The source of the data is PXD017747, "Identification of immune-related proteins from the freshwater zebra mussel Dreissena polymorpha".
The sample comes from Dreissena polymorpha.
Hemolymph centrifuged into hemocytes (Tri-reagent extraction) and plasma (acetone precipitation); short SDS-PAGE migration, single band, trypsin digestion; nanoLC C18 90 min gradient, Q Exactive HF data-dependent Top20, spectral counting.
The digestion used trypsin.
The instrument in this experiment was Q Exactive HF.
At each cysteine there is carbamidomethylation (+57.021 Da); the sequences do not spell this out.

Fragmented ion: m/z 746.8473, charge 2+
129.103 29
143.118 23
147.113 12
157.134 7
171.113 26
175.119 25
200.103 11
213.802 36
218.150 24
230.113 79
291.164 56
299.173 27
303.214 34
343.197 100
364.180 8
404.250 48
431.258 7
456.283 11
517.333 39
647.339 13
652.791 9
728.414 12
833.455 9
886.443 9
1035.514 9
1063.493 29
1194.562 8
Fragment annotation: y1-H2O at 129.10, a2 at 143.12, y1 at 147.11, b2 at 171.11, y2 at 218.15, b3 at 299.17, y4 at 431.26, y6 at 647.34, y11-H2O^2+ at 652.79, y9 at 1063.49
Candidates, best first:
* VAQMCQQTDNVAK: secure
Modifications: only the fixed ones
Elemental formula: C59H101N19O22S2
Calculated mass: 1491.6810 Da
Mass error: -0.6 ppm
Intensity explained: 29%
Bonds covered: 7 of 12
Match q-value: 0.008
Protein's organism: Dreissena polymorpha
Precursor neutral mass: 1491.680 Da